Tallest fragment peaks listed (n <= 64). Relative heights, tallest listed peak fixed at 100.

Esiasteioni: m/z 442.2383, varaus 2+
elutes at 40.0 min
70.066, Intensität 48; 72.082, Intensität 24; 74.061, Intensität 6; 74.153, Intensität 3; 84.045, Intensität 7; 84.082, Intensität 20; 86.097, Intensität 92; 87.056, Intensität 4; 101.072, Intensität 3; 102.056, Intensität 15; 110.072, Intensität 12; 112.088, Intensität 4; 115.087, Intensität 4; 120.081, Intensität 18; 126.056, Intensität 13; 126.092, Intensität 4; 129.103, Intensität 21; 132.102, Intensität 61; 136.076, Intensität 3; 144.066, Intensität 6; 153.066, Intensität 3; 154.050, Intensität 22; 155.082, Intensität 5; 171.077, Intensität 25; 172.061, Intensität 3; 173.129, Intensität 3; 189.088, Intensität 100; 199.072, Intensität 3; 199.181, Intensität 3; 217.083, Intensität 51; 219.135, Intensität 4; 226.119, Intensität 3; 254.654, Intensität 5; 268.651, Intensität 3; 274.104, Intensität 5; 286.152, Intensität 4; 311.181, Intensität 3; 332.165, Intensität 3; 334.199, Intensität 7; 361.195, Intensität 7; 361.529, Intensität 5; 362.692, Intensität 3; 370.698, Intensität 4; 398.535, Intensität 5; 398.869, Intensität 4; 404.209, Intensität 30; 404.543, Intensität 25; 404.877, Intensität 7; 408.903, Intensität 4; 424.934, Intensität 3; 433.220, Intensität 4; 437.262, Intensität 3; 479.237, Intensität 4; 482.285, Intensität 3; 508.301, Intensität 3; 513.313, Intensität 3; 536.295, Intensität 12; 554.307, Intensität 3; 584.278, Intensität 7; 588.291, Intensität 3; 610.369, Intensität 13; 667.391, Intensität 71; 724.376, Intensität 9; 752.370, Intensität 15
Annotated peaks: 70.066 (immonium P), 84.045 (immonium E-H2O), 86.097 (immonium L/I), 102.056 (immonium E), 112.088 (immonium R-NH3), 132.102 (y1), 155.082 (GP internal), 189.088 (a2), 199.072 (b2-H2O), 217.083 (b2), 226.119 (GPA internal), 274.104 (b3), 311.181 (GPR internal), 332.165 (b7-H2O++), 334.199 (y7++), 513.313 (y5), 584.278 (b6), 610.369 (y6), 667.391 (y7), 724.376 (a8), 752.370 (b8)
Top hit: SEGPRGPAL, 0.99
Modified residues: none; Chemical formula: C37H62N12O13; Mass error: +6.9 ppm; Intensity explained: 60%; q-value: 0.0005; Protein's organism: Homo sapiens

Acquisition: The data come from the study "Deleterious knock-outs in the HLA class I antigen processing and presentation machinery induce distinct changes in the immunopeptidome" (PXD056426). Organism of origin: Homo sapiens. Sample conditions: strain: HAP1; material: cultured cells; extract: HLA class I immunopeptides (W6/32 immunoprecipitation). A protease was not used on the sample before the peptides were measured. Data were collected with HCD fragmentation on Q Exactive HF.